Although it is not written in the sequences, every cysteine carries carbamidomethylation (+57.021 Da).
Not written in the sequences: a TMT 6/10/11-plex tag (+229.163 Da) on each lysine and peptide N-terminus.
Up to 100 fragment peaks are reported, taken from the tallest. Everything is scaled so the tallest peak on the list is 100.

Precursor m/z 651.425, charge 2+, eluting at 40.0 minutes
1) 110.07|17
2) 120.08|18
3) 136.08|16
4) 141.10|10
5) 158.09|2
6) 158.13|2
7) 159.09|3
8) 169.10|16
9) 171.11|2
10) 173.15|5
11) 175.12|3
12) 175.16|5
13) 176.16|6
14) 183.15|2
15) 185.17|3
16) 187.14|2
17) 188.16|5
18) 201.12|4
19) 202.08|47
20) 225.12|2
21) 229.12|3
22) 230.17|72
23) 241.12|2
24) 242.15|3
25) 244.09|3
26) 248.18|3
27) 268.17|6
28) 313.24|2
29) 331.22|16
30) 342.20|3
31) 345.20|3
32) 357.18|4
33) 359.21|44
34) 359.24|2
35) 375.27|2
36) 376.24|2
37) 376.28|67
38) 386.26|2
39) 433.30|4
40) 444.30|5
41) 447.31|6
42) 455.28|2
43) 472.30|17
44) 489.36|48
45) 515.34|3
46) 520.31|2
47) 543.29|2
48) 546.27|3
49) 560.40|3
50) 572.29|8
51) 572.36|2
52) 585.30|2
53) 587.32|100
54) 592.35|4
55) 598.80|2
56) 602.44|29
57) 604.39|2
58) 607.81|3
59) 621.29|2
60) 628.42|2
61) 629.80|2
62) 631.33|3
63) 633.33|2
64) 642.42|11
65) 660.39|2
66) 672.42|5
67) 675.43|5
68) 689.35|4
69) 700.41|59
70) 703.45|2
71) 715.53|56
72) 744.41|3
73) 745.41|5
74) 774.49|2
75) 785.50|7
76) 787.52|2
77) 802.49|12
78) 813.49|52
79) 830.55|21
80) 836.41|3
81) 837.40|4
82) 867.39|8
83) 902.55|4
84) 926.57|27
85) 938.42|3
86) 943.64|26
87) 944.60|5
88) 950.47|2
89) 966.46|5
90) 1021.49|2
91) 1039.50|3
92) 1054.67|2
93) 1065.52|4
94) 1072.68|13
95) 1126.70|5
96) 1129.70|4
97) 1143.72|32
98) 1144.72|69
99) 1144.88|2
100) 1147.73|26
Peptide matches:
* ELDLILK: moderate
* ELDLLIK: very low
The I/L forms fit the peaks equally well.
Interpreted peaks (top candidate): 201.12 -> LD-CO internal, 229.12 -> LD internal, 230.17 -> cleaved tag, 331.22 -> a1, 342.20 -> LDL internal, 359.21 -> b1, 376.28 -> y1, 444.30 -> a2, 455.28 -> LDLI internal, 472.30 -> b2, 489.36 -> y2, 587.32 -> b3, 602.44 -> y3, 642.42 -> p-H2O 2+, 672.42 -> a4, 700.41 -> b4, 715.53 -> y4, 785.50 -> a5, 813.49 -> b5, 830.55 -> y5, 926.57 -> b6, 943.64 -> y6

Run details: Taxon: Chryseobacterium sp. P567. Sample details: strain: WX1; material: cells; time: 24 h; medium: doxycycline degradation medium. Proteins were digested with trypsin. Run on Orbitrap Exploris 480, fragmented with HCD.